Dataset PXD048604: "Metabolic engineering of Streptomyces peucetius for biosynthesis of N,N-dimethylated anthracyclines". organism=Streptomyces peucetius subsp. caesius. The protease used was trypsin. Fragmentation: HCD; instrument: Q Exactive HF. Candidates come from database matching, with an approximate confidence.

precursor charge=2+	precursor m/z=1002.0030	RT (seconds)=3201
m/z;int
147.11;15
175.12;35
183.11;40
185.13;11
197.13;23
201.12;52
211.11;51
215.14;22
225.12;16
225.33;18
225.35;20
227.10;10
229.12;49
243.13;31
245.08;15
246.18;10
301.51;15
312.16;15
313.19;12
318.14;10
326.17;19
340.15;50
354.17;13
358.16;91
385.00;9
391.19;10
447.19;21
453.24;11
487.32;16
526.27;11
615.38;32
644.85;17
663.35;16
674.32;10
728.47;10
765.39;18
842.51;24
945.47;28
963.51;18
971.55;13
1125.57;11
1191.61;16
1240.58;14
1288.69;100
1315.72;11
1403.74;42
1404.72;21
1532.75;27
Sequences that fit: {"EVEIEDPYE(cam)NLGAQLVK": "uncertain, 45%", "none of these": "uncertain, 55%"}
Measured neutral mass: 2001.991 Da
Marked peaks: y(1) at 147.11, a(2) at 201.12, b(2)-H2O at 211.11, int(EI-CO) at 215.14, int(EI-H2O) at 225.12, b(2) at 229.12, int(EI) at 243.13, int(ED) at 245.08, y(2) at 246.18, int(AQL) at 313.19, b(3)-H2O at 340.15, b(3) at 358.16, int(PYE(cam)) at 447.19, b(4)-H2O at 453.24, y(4) at 487.32, y(6) at 615.38, y(11)^2 at 644.85, int(PYE(cam)NL) at 674.32, y(7) at 728.47, y(8) at 842.51, y(11) at 1288.69